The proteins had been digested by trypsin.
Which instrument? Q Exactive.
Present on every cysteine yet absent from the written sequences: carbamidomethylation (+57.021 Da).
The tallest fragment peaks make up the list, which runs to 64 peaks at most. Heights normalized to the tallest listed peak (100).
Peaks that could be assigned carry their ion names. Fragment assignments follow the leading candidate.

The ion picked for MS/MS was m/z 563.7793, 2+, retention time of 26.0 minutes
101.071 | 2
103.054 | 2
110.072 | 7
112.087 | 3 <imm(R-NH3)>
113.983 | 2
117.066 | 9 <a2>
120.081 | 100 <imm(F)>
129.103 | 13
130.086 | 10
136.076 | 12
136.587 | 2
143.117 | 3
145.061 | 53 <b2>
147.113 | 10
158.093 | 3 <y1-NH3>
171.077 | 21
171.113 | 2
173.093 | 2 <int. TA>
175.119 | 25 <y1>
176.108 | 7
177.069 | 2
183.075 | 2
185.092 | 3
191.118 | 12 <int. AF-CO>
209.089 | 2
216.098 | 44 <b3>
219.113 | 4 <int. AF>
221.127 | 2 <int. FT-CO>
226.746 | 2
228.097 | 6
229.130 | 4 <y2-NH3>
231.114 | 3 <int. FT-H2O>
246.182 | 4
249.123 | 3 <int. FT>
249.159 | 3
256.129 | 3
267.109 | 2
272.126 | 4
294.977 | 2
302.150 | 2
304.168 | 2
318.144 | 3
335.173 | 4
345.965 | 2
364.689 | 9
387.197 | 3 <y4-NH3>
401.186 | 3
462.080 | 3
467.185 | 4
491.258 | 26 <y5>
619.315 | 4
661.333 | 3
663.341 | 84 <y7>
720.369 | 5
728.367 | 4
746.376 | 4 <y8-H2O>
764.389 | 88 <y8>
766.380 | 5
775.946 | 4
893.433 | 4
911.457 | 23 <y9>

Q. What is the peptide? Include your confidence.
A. SGAFTTASSAAR [0.99]

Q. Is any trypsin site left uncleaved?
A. It has none.